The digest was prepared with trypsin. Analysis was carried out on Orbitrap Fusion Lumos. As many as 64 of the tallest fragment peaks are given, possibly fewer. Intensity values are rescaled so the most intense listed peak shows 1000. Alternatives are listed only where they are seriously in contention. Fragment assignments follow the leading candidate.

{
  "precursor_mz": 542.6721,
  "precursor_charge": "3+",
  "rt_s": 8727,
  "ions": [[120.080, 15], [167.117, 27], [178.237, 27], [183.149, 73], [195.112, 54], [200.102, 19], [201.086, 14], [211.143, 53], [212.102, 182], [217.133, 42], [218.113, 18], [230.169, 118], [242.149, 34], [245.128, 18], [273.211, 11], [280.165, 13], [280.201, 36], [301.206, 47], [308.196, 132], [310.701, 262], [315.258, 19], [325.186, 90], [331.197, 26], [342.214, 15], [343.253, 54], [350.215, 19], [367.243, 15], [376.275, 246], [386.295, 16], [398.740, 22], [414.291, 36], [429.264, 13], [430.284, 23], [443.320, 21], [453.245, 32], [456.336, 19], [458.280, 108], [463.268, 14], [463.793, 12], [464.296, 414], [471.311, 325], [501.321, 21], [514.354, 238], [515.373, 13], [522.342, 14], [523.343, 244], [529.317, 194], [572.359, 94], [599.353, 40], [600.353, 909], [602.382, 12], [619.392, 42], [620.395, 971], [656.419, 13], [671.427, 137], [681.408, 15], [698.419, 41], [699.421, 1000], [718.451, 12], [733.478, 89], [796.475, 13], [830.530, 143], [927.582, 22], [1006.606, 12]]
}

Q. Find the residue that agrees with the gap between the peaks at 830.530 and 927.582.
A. Gap of 97.052 observed, consistent with residue mass 97.053 for proline (P).

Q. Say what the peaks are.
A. 376.275 y1 +K(+229.16), 523.343 y2 +F, 620.395 y3 +P, 310.701 y3(2+), 733.478 y4 +L, 367.243 y4(2+), 830.530 y5 +P, 927.582 y6 +P, 464.296 y6(2+), 343.253 b1 +(+229.16)-L, 458.280 b2 +D, 529.317 b3 +A, 600.353 b4 +A, 699.421 b5 +V, 796.475 b6 +P, 1006.606 b8 +PL, 602.382 y3-H2O, 681.408 b5-H2O, 315.258 a1, 430.284 a2, 501.321 a3, 572.359 a4, 671.427 a5, 167.117 PP-CO internal, 183.149 PL-CO internal, 195.112 PP internal, 211.143 PL internal, 217.133 PF-CO internal, 242.149 AAV internal, 245.128 PF internal, 308.196 PPL internal, 120.080 F immonium, 230.169 intact tag

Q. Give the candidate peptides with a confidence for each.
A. {"(+229.16)-LDAAVPPLPFK(+229.16)": "99%"}

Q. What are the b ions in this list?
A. b1, b2, b3, b4, b5, b6 and b8.

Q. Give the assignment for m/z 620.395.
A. At m/z 620.395: y3, corresponding to the last 3 residues (PFK), charge 1+.

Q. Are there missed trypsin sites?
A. There are none.